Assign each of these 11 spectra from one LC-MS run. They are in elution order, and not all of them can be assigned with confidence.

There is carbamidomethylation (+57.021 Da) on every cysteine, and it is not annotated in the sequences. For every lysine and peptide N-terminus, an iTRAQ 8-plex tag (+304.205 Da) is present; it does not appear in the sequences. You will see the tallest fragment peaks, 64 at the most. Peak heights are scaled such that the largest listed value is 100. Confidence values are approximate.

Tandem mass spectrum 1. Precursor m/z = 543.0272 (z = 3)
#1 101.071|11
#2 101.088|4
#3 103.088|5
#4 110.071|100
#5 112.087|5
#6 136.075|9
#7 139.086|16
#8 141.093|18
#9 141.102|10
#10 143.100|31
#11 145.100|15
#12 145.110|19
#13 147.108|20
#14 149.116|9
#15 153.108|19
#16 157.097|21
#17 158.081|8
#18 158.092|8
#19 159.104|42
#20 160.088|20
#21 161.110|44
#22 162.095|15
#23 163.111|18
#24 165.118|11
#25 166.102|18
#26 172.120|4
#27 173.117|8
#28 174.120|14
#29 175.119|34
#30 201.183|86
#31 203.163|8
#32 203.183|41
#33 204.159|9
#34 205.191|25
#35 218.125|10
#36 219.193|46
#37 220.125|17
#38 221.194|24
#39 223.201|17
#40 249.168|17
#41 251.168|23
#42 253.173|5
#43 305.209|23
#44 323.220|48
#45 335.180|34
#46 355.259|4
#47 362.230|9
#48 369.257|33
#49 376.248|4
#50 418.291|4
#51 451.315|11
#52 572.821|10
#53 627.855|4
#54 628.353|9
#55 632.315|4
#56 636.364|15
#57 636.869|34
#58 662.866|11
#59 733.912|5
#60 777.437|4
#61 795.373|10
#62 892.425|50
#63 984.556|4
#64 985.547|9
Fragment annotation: none
Ranking: no peptide assigned

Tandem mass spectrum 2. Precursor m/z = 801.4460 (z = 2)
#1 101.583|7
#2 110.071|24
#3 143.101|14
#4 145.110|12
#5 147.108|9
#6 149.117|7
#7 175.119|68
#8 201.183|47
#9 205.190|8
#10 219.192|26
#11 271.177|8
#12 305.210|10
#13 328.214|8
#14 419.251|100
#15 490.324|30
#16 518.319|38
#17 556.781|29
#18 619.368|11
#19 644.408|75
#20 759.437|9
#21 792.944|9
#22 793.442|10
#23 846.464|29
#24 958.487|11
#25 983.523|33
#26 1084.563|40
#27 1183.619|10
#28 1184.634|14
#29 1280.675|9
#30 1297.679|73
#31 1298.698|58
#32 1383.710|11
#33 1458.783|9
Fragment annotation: y1 +R 175.119, y6 644.408, y7 +D 759.437, y8 +S 846.464, y9 +H 983.523, y10 +T 1084.563, b1 +N 419.251, b2 +V 518.319, b3 +T 619.368, b6 +HSD 958.487, y2-NH3 271.177, b8-H2O 2+ 556.781, b10-NH3 1297.679, a2 490.324, parent-NH3 2+ 792.944, immonium H 110.071, intact tag 305.210, parent-NH3 2+ 13C 793.442
Ranking:
  NVTHSDATAILR (confidence 0.95)
PTMs: only the fixed ones | Chemical formula: C61[13C]7H116N21[15N]O22 | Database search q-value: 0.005 | Protein: Pro-interleukin-16 (A0A977R5J4)

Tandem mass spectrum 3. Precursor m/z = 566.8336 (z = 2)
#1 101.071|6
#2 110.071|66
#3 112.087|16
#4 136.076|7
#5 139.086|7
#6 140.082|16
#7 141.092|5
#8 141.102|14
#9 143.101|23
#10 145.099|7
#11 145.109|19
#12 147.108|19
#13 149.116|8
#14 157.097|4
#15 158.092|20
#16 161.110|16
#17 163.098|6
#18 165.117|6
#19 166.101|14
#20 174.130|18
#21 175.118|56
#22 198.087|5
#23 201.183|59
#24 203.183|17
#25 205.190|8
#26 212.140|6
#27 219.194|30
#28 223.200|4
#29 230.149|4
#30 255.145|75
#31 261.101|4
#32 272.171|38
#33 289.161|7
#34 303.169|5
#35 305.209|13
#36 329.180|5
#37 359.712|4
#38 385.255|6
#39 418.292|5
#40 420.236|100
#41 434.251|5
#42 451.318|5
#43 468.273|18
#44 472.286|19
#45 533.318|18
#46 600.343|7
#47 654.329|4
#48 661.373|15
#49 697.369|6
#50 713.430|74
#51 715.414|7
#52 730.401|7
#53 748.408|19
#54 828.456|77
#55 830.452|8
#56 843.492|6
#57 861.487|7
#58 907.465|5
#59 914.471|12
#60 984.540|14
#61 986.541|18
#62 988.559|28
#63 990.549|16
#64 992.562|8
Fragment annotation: y1 +R 175.118, y2 +P 272.171, y3 +L 385.255, y4 +S 472.286, y5 +Q 600.343, y6 +I 713.430, b1 +D 420.236, b2 +I 533.318, b3 +Q 661.373, b4 +S 748.408, b5 +L 861.487, y1-NH3 158.092, y2-NH3 255.145, b4-H2O 730.401, b5-H2O 843.492, int. IQS 329.180, immonium Q 101.071, immonium R-NH3 112.087, intact tag 305.209
Ranking:
  DIQSLPR (confidence 0.85)
PTMs: only the fixed ones | Chemical formula: C42[13C]7H85N14[15N]O15 | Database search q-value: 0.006

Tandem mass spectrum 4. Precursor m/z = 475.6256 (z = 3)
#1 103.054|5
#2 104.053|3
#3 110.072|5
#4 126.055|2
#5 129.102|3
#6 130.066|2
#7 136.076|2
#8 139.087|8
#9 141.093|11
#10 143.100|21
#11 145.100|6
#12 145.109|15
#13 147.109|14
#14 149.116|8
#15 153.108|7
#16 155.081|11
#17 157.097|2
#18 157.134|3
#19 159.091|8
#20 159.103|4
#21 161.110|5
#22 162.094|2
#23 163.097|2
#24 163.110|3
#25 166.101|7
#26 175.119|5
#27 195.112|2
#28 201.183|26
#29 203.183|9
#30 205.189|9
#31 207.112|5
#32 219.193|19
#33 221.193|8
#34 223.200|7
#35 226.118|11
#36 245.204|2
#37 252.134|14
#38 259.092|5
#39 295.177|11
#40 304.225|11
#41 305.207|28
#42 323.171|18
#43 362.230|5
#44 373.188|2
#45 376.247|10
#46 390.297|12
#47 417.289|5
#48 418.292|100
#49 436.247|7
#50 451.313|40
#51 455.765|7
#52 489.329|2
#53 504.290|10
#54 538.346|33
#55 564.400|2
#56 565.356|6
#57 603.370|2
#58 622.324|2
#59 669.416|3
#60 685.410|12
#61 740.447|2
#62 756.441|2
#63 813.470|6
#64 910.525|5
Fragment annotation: none
Ranking: no peptide assigned

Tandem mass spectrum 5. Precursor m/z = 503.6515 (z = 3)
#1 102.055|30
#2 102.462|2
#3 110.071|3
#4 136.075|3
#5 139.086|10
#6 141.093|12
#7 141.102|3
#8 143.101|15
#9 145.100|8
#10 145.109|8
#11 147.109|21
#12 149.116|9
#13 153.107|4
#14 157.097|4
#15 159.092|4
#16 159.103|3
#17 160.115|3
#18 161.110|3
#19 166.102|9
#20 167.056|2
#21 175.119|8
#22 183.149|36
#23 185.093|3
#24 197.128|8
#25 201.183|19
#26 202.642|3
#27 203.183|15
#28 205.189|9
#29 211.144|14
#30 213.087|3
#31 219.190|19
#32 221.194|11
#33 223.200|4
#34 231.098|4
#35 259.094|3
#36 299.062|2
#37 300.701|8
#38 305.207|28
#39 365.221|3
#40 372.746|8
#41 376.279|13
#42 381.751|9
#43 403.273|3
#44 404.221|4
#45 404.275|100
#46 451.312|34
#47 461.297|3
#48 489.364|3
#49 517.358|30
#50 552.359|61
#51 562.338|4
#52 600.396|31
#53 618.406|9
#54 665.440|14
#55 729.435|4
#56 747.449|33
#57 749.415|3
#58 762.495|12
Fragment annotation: y1 +K 451.312, y2 +T 552.359, y3 +L 665.440, y4 +P 762.495, y4 2+ 381.751, b1 +V 404.275, b2 +I 517.358, b3 +T 618.406, b4 +E 747.449, y4-H2O 2+ 372.746, b3-H2O 600.396, b4-H2O 729.435, a1 376.279, a2 489.364, int. PL-CO 183.149, int. PL 211.144, immonium E 102.055, intact tag 305.207
Ranking:
  VITEPLTK (confidence 0.95)
PTMs: only the fixed ones | Chemical formula: C55[13C]14H121N15[15N]2O19 | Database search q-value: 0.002

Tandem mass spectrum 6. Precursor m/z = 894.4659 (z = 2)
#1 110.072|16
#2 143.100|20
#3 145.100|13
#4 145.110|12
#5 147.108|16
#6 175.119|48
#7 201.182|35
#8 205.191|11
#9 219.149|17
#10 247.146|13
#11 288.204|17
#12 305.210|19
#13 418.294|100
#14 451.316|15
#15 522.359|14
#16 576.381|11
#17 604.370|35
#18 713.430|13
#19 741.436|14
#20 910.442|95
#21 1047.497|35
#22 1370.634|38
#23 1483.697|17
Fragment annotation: none
Ranking: not identified

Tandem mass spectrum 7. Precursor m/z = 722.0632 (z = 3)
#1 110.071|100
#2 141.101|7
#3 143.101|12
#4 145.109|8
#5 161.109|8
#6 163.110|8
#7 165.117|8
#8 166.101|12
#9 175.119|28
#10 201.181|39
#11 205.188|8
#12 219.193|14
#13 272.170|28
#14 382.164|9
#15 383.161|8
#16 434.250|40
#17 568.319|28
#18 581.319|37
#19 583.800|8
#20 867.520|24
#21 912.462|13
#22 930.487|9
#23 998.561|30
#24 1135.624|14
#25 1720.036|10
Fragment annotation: none
Ranking: unidentified

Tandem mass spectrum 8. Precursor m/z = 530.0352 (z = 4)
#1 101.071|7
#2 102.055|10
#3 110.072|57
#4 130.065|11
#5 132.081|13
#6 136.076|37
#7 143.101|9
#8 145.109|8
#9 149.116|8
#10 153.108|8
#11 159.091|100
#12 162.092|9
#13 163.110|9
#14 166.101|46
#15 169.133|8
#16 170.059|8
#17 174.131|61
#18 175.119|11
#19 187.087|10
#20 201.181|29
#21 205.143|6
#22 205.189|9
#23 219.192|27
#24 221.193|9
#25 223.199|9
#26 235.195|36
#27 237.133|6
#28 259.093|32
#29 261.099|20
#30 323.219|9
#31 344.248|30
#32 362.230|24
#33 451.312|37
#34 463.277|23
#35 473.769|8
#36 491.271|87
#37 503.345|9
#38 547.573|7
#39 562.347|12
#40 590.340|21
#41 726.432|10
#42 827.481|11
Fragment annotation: none
Ranking: unassigned

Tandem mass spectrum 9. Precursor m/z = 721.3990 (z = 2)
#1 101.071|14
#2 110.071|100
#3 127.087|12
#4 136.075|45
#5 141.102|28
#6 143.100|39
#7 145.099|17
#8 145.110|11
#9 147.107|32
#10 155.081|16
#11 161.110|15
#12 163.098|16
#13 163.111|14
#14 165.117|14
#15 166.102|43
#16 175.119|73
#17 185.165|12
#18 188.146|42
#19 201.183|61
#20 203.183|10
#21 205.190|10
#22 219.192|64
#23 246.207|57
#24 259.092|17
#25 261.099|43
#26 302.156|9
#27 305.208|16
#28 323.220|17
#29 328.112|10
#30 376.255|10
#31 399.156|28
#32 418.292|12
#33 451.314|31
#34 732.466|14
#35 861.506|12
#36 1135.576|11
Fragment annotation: none
Ranking: unassigned

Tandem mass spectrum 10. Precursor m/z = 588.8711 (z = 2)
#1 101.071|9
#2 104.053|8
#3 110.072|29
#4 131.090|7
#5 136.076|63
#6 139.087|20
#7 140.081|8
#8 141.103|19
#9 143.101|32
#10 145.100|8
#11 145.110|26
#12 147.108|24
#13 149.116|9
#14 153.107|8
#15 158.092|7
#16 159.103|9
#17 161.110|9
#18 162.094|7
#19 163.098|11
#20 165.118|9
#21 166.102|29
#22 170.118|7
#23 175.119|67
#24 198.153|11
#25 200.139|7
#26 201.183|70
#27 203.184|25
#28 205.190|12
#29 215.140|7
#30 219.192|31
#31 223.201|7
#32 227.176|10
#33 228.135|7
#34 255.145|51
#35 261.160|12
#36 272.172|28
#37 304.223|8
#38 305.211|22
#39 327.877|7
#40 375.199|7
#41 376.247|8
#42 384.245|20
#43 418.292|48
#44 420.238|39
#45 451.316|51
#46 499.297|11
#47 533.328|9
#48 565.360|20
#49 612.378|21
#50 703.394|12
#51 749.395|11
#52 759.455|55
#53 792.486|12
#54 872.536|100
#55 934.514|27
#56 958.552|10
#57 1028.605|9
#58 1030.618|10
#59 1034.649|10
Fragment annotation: y1 +R 175.119, y2 +P 272.172, y4 +NL 499.297, y5 +I 612.378, y6 +F 759.455, b1 +I 418.292, b2 +F 565.360, b4 +IN 792.486, y1-NH3 158.092, y2-NH3 255.145, int. FIN 375.199, intact tag 305.211
Ranking:
  IFINLPR (confidence 0.90)
PTMs: only the fixed ones | Chemical formula: C49[13C]7H93N14[15N]O12 | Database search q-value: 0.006

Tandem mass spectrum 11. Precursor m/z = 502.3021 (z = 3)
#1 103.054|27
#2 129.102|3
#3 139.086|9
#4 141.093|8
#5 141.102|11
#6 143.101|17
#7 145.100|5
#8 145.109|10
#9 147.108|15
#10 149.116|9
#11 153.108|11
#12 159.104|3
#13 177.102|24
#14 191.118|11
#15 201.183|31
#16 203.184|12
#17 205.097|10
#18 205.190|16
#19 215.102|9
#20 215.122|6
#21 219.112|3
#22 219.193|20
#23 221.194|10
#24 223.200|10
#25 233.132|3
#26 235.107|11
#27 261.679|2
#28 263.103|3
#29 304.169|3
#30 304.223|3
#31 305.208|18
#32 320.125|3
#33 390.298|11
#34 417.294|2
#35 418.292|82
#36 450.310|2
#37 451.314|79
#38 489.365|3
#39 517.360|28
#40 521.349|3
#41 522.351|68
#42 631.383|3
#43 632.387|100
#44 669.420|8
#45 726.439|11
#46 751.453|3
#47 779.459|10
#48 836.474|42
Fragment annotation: y1 +K 451.314, y2 +A 522.351, y2 2+ 261.679, y3 +F 669.420, y4 +G 726.439, b1 +L 418.292, b2 +V 517.360, b3 +D 632.387, b4 +F 779.459, b5 +G 836.474, a1 390.298, a2 489.365, int. FG-CO 177.102, int. FA-CO 191.118, int. FG 205.097, int. VD 215.102, int. FA 219.112, int. DF-CO 235.107, int. DF 263.103, intact tag 305.208
Ranking:
  LVDFGFAK (confidence 0.95)
PTMs: only the fixed ones | Chemical formula: C58[13C]14H113N15[15N]2O17 | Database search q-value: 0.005

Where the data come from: The protein sample was treated with trypsin for digestion. The instrument in this experiment was Q Exactive.